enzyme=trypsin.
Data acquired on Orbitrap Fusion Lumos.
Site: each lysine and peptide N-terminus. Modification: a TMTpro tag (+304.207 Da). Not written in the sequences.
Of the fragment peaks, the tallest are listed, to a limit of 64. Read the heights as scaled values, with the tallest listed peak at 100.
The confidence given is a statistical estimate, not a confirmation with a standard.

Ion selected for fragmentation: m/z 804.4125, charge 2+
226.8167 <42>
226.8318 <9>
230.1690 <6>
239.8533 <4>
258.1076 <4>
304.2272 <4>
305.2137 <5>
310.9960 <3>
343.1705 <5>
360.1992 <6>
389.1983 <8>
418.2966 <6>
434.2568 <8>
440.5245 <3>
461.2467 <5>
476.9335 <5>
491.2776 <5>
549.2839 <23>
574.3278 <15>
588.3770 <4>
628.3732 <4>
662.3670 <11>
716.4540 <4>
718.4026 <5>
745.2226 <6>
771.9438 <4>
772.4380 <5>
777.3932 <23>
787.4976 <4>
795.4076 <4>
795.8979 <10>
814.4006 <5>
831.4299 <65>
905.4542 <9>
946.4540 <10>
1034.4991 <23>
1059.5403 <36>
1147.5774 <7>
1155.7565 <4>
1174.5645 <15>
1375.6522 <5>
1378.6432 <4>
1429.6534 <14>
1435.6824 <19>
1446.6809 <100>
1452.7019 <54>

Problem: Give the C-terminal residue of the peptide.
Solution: Arginine (R)

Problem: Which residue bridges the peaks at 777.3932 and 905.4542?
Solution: For a gap of 128.0610, the match is glutamine (Q), with residue mass 128.0586.

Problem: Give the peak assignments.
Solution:
258.1076: int(QE)
305.2137: whole tag
343.1705: y3-17
360.1992: y3
434.2568: b1
461.2467: y4
549.2839: b2
574.3278: y5
662.3670: b3
777.3932: b4
795.4076: precursor-18^2
795.8979: precursor-17^2
814.4006: y7-17
831.4299: y7
905.4542: b5
946.4540: y8
1034.4991: b6
1059.5403: y9
1147.5774: b7
1174.5645: y10

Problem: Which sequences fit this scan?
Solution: EDIDQEITNAR, secure

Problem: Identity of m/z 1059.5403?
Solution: m/z 1059.5403, ion y9, the last 9 residues (IDQEITNAR), charge 1+.

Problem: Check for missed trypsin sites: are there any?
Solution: None present.